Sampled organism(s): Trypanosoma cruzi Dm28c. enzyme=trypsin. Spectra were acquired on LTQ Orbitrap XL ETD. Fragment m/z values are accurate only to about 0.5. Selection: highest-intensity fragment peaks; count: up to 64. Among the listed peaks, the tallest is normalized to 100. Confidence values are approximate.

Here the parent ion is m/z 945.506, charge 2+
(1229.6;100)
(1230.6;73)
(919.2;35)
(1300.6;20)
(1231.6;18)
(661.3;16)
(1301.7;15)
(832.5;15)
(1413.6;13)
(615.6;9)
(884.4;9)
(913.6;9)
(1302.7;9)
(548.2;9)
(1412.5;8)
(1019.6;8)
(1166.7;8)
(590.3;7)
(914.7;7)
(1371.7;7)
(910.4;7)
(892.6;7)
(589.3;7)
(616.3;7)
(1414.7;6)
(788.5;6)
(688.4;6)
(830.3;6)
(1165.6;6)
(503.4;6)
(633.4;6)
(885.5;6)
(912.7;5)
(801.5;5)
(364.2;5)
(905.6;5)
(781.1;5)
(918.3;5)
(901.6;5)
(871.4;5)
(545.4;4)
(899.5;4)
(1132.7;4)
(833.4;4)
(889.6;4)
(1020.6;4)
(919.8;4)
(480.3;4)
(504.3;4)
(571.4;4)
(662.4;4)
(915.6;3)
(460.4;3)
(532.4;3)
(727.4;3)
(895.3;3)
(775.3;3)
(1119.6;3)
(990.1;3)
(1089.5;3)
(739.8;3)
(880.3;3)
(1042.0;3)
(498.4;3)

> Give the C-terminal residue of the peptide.
Lysine, symbol K.

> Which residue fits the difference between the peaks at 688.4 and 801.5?
The gap equals 113.1 and corresponds to leucine or isoleucine (L/I), which has a residue mass of 113.1.

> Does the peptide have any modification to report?
Yes. On the peptide: oxidation on M10.

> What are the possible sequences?
1. LLYEAAPLAM[Oxidation]LVEQAGGK, probability 0.99

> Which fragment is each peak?
| m/z | ion |
|---|---|
| 1229.6 | y12+ |
| 1230.6 | y12+ M+1 |
| 1300.6 | y13+ |
| 661.3 | b6+ |
| 1301.7 | b12+ |
| 832.5 | y16++ |
| 615.6 | y12++ |
| 1302.7 | b12+ M+1 |
| 1019.6 | y10+ |
| 590.3 | b5+ |
| 1371.7 | y14+ |
| 589.3 | y6+ |
| 688.4 | y7+ |
| 633.4 | a6+ |
| 801.5 | y8+ |
| 871.4 | b8+ |
| 1132.7 | y11+ |
| 1020.6 | y10+ M+1 |
| 662.4 | b6+ M+1 |
| 460.4 | y5+ |
| 1089.5 | b10+ |